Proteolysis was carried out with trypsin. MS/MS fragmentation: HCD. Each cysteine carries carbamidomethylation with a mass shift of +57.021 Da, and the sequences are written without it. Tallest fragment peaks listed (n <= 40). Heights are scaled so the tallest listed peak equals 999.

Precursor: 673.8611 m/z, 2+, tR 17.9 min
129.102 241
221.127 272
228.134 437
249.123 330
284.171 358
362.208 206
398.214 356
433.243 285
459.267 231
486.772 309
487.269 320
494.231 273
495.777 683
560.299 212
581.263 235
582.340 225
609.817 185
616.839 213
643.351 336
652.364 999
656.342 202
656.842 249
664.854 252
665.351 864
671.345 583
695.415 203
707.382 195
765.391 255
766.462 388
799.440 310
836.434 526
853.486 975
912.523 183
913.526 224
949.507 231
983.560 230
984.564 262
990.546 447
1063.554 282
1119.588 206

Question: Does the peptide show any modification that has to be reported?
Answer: Yes, as follows: carbamylation on the N-terminus.

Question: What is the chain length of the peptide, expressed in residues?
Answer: 12 amino acid residues.

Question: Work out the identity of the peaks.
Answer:
* 129.102 = y1-H2O
* 228.134 = b2
* 284.171 = y2
* 398.214 = y3
* 486.772 = y9-H2O 2+
* 487.269 = y9-NH3 2+
* 494.231 = b4
* 495.777 = y9 2+
* 560.299 = y10 2+
* 581.263 = b5
* 582.340 = y5
* 616.839 = y11 2+
* 664.854 = parent-H2O 2+
* 665.351 = parent-NH3 2+
* 695.415 = y6
* 765.391 = b7
* 766.462 = y7
* 836.434 = b8
* 853.486 = y8
* 949.507 = b9
* 990.546 = y9
* 1063.554 = b10
* 1119.588 = y10

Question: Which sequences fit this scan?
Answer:
1) (carb)-ALEHSALAINHK: confident

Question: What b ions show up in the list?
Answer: b2, b4, b5, b7, b8, b9 and b10.

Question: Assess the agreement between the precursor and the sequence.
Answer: The m/z calculates to 673.8624, so the error is -1.9 ppm.

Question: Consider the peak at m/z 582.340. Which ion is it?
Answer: Peak at m/z 582.340, assigned y5: the last 5 residues (AINHK), charge 1+.

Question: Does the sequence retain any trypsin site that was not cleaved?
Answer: There are none.